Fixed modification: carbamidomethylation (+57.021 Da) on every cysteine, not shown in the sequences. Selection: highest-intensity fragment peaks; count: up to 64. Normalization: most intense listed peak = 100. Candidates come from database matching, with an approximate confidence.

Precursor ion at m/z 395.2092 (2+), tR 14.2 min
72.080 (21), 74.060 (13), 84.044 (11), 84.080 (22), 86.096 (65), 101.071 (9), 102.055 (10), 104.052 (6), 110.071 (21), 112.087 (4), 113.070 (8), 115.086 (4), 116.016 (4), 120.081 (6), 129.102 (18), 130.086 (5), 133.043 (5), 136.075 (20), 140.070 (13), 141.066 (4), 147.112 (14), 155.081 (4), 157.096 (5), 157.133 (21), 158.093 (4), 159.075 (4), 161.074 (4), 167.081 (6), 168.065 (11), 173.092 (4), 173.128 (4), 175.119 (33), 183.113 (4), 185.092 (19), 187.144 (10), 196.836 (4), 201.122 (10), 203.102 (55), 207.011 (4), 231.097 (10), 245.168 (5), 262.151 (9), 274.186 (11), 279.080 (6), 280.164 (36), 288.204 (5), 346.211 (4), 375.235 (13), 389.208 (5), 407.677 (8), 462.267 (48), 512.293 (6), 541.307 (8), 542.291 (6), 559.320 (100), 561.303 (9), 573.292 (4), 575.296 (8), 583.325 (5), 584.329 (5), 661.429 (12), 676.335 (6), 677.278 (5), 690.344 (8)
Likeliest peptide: TEPSISR
Confidence: 99%
Modifications: none
Error: +1.3 ppm
Cleavages seen: 5 of 6
Observed mass: 788.404 Da
Peak assignments: 175.119 -> y1, 262.151 -> y2, 375.235 -> y3, 462.267 -> y4, 559.320 -> y5, 280.164 -> y5 2+, 231.097 -> b2, 158.093 -> y1-NH3, 541.307 -> y5-H2O, 542.291 -> y5-NH3, 74.060 -> a1, 203.102 -> a2, 157.096 -> PS-CO internal, 167.081 -> PS-H2O internal, 173.128 -> SI-CO internal, 183.113 -> SI-H2O internal, 185.092 -> PS internal, 201.122 -> SI internal, 84.044 -> imm E-H2O, 86.096 -> imm L/I, 102.055 -> imm E, 112.087 -> imm R-NH3

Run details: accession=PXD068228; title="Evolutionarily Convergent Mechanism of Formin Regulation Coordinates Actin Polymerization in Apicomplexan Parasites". Sample organism: Toxoplasma gondii ME49. The sample: strain: ME49; extract: in-gel tryptic digest. enzyme=trypsin. Mass spectrometer used: Orbitrap Eclipse.